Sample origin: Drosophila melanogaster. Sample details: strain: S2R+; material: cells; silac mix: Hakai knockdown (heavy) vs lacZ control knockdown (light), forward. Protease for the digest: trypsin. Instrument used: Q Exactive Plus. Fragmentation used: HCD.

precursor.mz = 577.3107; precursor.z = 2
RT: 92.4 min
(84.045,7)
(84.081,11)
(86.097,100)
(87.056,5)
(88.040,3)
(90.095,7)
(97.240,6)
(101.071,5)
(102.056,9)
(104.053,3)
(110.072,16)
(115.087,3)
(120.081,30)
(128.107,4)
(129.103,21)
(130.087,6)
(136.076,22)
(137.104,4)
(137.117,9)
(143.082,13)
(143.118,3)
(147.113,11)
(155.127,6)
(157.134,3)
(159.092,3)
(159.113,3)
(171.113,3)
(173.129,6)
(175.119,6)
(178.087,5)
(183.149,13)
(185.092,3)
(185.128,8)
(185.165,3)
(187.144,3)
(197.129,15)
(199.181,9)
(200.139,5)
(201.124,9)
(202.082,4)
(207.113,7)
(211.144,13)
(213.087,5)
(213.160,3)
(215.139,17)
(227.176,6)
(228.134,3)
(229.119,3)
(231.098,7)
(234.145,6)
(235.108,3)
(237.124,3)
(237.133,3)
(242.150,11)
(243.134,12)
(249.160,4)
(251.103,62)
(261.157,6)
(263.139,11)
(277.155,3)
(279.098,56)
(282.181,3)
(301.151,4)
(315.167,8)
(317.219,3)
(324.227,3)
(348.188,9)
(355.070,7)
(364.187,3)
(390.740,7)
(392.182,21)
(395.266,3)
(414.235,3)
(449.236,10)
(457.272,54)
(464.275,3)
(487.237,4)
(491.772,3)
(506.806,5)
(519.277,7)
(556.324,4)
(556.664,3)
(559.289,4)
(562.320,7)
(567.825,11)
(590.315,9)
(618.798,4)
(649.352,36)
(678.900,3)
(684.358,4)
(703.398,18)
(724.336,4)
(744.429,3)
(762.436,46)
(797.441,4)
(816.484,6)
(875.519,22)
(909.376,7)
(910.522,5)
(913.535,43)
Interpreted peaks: 84.081 [Imm-K-NH3]; 86.097 [Imm-L/I]; 87.056 [Imm-N]; 88.040 [a1]; 129.103 [y1-H2O]; 130.087 [y1-NH3]; 136.076 [Imm-Y]; 147.113 [y1]; 173.129 [int(LS-CO)]; 187.144 [int(LT-CO)]; 197.129 [int(LT-H2O)]; 199.181 [int(IL-CO)]; 201.124 [int(LS)]; 202.082 [int(SN)]; 215.139 [int(LT)]; 227.176 [int(IL)]; 249.160 [int(YI-CO)]; 251.103 [a2]; 261.157 [y2]; 277.155 [int(YI)]; 279.098 [b2]; 348.188 [y3]; 364.187 [a3]; 392.182 [b3]; 449.236 [y4]; 562.320 [y5]; 649.352 [y6]; 744.429 [y7-H2O]; 762.436 [y7]; 875.519 [y8]
Possible peptides:
1) DYILSLTSNK	very high, 99%
Modifications: none | Chemical formula: C51H84N12O18 | Precursor mass error: +3.6 ppm | Cleavages seen: 8 of 9 | Source protein: Xylulose kinase (Dmel\CG3534, Q9VEQ0) | Protein positions: 509-518
Likely also present: AAVPLLAGVESK, charge 2, m/z 577.84; its peaks: 143.082 [b2]; 234.145 [y2]; 242.150 [b3]; 519.277 [y5]; 590.315 [y6]; 703.398 [y7]; 816.484 [y8]; 913.535 [y9]